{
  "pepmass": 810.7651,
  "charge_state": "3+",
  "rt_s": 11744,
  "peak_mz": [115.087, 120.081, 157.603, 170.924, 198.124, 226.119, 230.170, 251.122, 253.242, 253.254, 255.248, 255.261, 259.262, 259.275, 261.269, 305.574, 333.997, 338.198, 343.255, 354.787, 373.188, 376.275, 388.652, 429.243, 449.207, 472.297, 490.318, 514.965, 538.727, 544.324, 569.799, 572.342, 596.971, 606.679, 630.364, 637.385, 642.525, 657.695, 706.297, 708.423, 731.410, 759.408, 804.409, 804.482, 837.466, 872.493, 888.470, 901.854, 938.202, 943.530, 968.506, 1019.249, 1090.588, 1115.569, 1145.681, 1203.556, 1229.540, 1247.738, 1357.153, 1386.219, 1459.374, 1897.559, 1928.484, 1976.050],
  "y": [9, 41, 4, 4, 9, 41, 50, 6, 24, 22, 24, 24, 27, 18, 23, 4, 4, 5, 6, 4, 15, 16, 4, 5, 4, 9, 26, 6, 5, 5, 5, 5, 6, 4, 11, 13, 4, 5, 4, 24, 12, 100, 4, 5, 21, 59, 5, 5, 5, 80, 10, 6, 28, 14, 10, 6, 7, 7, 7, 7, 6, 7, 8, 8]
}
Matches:
1) (tmt)-LETGELAFPQFMEAFNK(tmt)	0.99
Calculated monoisotopic mass: 2429.2707 Da
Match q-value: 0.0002
Neutral mass: 2429.273 Da
Order taken from the database: T3-G4, P9-Q10
Fragment matches: 376.275 [y1] | 490.318 [y2] | 637.385 [y3] | 708.423 [y4] | 837.466 [y5] | 968.506 [y6] | 1115.569 [y7] | 343.255 [b1] | 472.297 [b2] | 630.364 [b4] | 759.408 [b5] | 872.493 [b6] | 943.530 [b7] | 1090.588 [b8] | 731.410 [a5] | 198.124 [int PQ-CO] | 226.119 [int PQ] | 373.188 [int FPQ] | 120.081 [immonium F] | 230.170 [cleaved tag]

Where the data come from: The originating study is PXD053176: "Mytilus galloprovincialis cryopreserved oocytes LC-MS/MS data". The specimen is from Mytilus galloprovincialis. Sample conditions: material: oocytes; multiplexed conditions: seawater control, DMSO 1.5 M, ethylene glycol 1.5 M, each cryoprotectant with flash freezing or monitored slow freezing; fraction: 6. The protein sample was treated with trypsin for digestion. Run on LTQ Orbitrap Elite.